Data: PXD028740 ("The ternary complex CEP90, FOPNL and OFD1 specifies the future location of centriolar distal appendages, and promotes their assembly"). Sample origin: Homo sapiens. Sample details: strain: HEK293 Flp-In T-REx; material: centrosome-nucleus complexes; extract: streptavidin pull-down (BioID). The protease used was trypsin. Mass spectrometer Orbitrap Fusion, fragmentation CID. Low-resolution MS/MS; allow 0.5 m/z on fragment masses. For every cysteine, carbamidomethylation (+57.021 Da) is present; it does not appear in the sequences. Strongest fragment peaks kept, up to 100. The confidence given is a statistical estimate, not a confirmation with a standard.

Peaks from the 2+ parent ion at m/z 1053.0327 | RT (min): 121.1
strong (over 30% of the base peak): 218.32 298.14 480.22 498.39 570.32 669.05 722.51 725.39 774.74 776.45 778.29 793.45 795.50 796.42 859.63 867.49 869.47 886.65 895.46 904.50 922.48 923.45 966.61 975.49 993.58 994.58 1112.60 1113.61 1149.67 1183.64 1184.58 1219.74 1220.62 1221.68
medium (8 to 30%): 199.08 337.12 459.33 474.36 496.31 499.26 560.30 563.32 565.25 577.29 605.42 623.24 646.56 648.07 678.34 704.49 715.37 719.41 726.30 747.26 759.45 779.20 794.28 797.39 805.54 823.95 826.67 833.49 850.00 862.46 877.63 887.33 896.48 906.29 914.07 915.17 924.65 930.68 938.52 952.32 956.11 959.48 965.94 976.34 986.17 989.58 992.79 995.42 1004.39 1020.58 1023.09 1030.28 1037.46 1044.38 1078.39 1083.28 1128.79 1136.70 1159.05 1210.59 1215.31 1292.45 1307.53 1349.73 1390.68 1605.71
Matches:
- SLPEAPLDVAPEPACVAAVAQ: 0.90
Molecular formula: C92H149N23O31S
Calculated mass: 2104.0511 Da
Error: -0.1 ppm
Share of listed intensity explained: 24%
Cleavages seen: 7 of 20
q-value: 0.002
Taxon: Homo sapiens
Peak labels:
218.32,y_2
459.33,y_5
886.65,y_9
1112.60,y_11
1183.64,y_12
298.14,b_3
498.39,b_5
922.48,b_9
993.58,b_10
1219.74,b_12
480.22,b_5-H2O
577.29,b_6-H2O
805.54,b_8-H2O
904.50,b_9-H2O
1044.38,precursor-H2O(2+)
994.58,b_10 13C
1113.61,y_11 13C